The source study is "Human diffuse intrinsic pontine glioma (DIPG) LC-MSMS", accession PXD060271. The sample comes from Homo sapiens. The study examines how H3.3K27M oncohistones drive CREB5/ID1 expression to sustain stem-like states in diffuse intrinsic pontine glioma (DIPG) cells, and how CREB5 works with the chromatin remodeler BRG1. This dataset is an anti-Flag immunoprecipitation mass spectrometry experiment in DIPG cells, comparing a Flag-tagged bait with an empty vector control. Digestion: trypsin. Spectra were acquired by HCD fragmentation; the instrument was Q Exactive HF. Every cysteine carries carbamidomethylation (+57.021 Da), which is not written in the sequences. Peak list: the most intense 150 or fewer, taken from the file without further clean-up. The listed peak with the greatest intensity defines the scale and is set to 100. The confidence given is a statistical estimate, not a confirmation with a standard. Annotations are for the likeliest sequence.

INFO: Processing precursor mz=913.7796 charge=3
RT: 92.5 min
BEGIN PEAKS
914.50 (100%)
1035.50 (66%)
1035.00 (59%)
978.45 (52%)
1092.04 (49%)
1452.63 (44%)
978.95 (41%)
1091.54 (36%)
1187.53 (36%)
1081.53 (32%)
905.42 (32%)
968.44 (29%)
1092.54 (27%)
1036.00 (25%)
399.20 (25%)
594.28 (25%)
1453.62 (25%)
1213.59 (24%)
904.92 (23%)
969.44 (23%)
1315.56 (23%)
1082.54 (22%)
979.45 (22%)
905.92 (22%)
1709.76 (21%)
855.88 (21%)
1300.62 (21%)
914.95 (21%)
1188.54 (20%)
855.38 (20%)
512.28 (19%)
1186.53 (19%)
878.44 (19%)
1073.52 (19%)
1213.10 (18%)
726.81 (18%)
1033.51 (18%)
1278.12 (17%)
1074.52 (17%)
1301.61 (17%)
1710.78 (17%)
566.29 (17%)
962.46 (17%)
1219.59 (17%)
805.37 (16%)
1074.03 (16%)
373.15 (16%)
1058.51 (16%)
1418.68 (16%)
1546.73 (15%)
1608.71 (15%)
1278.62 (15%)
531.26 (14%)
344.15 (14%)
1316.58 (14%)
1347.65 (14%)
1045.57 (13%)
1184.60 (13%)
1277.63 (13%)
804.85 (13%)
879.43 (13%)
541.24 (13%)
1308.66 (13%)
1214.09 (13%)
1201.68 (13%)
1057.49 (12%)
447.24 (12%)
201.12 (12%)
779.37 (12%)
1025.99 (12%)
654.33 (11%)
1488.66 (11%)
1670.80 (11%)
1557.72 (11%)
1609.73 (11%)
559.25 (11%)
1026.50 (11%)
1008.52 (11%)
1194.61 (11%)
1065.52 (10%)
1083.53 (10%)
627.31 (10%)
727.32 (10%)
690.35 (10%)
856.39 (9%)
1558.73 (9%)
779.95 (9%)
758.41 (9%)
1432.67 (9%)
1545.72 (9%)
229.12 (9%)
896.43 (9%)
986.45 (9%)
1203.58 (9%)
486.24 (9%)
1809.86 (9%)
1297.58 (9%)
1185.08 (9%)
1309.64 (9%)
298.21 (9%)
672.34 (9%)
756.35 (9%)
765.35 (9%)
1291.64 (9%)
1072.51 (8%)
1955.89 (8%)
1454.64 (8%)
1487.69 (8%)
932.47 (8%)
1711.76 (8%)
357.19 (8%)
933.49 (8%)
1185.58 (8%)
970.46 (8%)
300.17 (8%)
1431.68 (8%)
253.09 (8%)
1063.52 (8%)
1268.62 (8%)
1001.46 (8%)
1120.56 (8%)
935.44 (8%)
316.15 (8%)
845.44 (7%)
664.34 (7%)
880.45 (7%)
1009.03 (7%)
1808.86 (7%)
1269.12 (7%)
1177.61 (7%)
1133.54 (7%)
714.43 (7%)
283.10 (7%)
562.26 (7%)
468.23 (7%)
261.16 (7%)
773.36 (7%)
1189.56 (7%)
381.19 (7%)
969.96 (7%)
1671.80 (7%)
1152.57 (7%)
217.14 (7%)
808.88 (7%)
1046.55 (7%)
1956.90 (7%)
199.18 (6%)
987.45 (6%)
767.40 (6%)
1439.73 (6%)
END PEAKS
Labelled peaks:
y3 447.24
y4 562.26
y5 690.35
y6 805.37
y7 968.44
y8 1081.53
y9 1194.61
y10 1308.66
y17++ 1073.52
b2 229.12
b3 344.15
b5 594.28
b8 1001.46
b9 1072.51
b10 1187.53
b11 1300.62
b12 1431.68
b13 1545.72
b13++ 773.36
y5-H2O 672.34
y8-H2O 1063.52
y9-NH3 1177.61
y10-NH3 1291.64
y18-NH3++ 1133.54
a2 201.12
a3 316.15
a5 566.29
internal-KDH 381.19
y7 13C 969.44
y17++ 13C 1074.03
y8 13C 1082.54
y8 13C2 1083.53
b10 13C 1188.54
b11 13C 1301.61
b12 13C 1432.67
b13 13C 1546.73
What it could be:
  LDDIHPFYADLMNILYDKDHYK [very strong]
Modifications: none; Chemical formula: C127H183N29O37S; Theoretical neutral mass: 2738.3050 Da; Matched intensity: 23%; Cleavages seen: 15 of 21; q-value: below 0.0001; Neutral mass: 2738.317 Da; Order taken from the database: L1-D2, I4-H5, P6-Y8, H20-K22